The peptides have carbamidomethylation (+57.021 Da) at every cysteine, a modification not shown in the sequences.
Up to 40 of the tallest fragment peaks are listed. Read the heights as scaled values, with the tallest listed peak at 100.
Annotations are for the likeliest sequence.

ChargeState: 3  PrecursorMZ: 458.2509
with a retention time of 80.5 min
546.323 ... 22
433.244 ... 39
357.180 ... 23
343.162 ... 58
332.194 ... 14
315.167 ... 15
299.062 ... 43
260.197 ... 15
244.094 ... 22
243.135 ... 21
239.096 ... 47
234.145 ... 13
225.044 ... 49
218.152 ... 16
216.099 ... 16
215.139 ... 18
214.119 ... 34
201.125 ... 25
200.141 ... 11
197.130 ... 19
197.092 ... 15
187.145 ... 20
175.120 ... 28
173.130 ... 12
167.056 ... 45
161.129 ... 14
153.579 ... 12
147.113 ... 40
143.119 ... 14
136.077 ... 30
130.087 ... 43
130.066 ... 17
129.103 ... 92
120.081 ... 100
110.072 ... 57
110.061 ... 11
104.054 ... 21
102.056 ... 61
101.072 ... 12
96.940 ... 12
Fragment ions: 147.113: y(1) +K | 218.152: y(2) +A | 332.194: y(3) +N | 433.244: y(4) +T | 546.323: y(5) +L | 214.119: b(2) +VN | 343.162: b(3) +E | 129.103: y(1)-H2O | 130.087: y(1)-NH3 | 200.141: y(2)-H2O | 201.125: y(2)-NH3 | 197.092: b(2)-NH3 | 315.167: a(3) | 357.180: internal NEL | 102.056: imm. E
Top hit: VNELLEELTNAK - very strong
PTMs: none; Chemical formula: C59H101N15O22; Matched intensity: 43%; Backbone bonds with an ion: 7 of 11; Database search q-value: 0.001; Neutral mass: 1371.731 Da; Residues the ladder does not order: V1-N2, L4-E7

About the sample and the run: Species in the dataset: Candidatus Kuenenia stuttgartensis and Candidatus Brocadia sapporoensis. Experimental condition: material: enrichment culture biomass. The peptides result from digestion with trypsin. Spectra were acquired by HCD fragmentation; the instrument was Q Exactive.